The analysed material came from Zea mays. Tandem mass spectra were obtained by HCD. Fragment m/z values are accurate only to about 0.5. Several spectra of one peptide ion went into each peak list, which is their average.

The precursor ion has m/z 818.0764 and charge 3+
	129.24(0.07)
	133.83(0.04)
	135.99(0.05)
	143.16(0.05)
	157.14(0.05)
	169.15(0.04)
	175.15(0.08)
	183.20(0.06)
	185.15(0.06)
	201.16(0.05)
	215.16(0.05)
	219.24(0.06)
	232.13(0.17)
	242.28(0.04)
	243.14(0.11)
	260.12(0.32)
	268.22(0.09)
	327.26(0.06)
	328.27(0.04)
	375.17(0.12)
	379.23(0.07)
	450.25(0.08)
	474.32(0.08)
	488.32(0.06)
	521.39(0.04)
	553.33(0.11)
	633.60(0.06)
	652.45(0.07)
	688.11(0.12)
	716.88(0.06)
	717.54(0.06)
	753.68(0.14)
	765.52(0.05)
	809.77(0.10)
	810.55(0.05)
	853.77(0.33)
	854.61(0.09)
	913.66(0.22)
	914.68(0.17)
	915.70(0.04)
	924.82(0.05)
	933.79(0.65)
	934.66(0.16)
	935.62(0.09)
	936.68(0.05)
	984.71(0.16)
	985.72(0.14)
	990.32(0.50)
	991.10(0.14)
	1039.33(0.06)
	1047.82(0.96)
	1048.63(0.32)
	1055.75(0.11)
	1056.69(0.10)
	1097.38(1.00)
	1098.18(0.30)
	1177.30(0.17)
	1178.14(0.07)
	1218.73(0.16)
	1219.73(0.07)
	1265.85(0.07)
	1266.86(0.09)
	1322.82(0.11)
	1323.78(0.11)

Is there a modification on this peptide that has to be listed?
Yes. Present: carbamidomethylation on C2 and carbamidomethylation on C6.

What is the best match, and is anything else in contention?
* VC(cam)VDLC(cam)SIMRPGEGLLVGSYAR	0.99

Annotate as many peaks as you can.
135.99 immonium Y
157.14 y1-H2O
175.15 y1
232.13 a2
242.28 b2-H2O
260.12 b2
474.32 b4
553.33 y5
652.45 y6
688.11 y13 2+
753.68 y14 2+
765.52 y7
809.77 y15 2+
853.77 y16 2+
933.79 y17 2+
990.32 y18 2+
1047.82 y19 2+
1097.38 y20 2+
1177.30 y21 2+
1218.73 y12
1219.73 y12 isotope

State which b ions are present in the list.
b2 and b4.

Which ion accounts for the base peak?
You are looking at y20 2+ at m/z 1097.38, which corresponds to the last 20 residues (VDLCSIMRPGEGLLVGSYAR), charge 2+.